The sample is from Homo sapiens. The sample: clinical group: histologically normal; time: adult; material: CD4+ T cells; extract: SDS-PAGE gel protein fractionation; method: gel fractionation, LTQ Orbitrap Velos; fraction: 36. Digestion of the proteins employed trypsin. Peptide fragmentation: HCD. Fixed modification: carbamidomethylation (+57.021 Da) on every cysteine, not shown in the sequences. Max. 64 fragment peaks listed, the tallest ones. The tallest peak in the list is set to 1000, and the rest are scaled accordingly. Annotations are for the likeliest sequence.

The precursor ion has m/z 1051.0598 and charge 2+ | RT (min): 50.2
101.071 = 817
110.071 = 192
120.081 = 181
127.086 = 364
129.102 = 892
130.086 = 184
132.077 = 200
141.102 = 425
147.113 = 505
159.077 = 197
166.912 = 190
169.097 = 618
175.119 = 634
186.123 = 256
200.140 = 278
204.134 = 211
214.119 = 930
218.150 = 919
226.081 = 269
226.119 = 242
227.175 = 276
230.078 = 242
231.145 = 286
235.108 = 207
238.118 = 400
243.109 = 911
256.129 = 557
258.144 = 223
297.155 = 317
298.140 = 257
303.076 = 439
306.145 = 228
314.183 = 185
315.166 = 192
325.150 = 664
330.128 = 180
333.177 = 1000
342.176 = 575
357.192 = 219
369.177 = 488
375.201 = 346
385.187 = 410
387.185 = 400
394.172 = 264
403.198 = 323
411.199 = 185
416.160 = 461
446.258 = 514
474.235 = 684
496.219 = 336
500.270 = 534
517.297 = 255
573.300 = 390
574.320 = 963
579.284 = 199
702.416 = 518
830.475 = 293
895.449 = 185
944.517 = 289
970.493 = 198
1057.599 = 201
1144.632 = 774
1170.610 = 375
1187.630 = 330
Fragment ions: y1 +K 147.113 | y2 +A 218.150 | y3 +D 333.177 | y4 +I 446.258 | y5 +A 517.297 | y6 +G 574.320 | y7 +K 702.416 | y9 +GA 830.475 | y10 +N 944.517 | y11 +L 1057.599 | y12 +S 1144.632 | b3 +[Carbamyl]-VNQ 385.187 | y1-H2O 129.102 | y1-NH3 130.086 | y2-H2O 200.140 | y3-H2O 315.166 | y5-NH3 500.270 | a3 357.192 | internal PAS-H2O 238.118 | internal NGA 243.109 | internal PAS 256.129 | internal AVS 258.144 | internal QPA 297.155 | internal ASF 306.145 | internal GAKG 314.183 | internal PASF 403.198 | internal NQPA 411.199 | internal PASFA 474.235 | internal PASFAV 573.300 | imm(Q) 101.071 | imm(F) 120.081
Peptide call: [Carbamyl]-VNQPASFAVSLNGAKGAIDAK (confidence 0.99)
Chemical formula: C91H149N27O30; Theoretical neutral mass: 2100.0964 Da; Precursor mass error: +4.1 ppm; Stretches of unproven order: V1-Q3, P4-V9, G13-A14